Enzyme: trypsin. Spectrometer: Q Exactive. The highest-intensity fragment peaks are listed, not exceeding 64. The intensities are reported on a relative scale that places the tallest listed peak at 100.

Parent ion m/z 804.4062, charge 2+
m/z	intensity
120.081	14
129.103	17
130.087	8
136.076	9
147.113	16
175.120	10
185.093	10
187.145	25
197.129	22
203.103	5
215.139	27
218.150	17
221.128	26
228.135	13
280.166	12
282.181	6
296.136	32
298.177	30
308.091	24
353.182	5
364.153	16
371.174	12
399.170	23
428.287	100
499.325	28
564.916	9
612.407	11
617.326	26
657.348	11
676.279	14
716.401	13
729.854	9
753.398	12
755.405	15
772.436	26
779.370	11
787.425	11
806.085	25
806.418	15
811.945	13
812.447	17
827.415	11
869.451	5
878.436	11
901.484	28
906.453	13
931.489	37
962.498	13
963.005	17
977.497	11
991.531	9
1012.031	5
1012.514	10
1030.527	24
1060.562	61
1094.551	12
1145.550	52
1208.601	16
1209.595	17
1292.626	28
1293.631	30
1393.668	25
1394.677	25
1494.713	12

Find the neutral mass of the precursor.
1606.798 Da [(m/z − 1.00728) × 2].

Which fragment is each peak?
* 147.113 = y(1)
* 218.150 = y(2)
* 428.287 = y(4)
* 499.325 = y(5)
* 612.407 = y(6)
* 772.436 = y(7)
* 901.484 = y(8)
* 1030.527 = y(9)
* 1145.550 = y(10)
* 1292.626 = y(11)
* 1393.668 = y(12)
* 1494.713 = y(13)
* 215.139 = b(2)
* 129.103 = y(1)-H2O
* 130.087 = y(1)-NH3
* 755.405 = y(7)-NH3
* 1012.514 = y(9)-H2O
* 197.129 = b(2)-H2O
* 298.177 = b(3)-H2O
* 187.145 = a(2)
* 185.093 = internal-TT-H2O
* 203.103 = internal-TT
* 282.181 = internal-LAP
* 364.153 = internal-TFD
* 120.081 = immonium F
* 1293.631 = y(11) M+1
* 1394.677 = y(12) M+1

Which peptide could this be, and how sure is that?
ITTFDEEC(cam)LAPLAK (confident, 99%)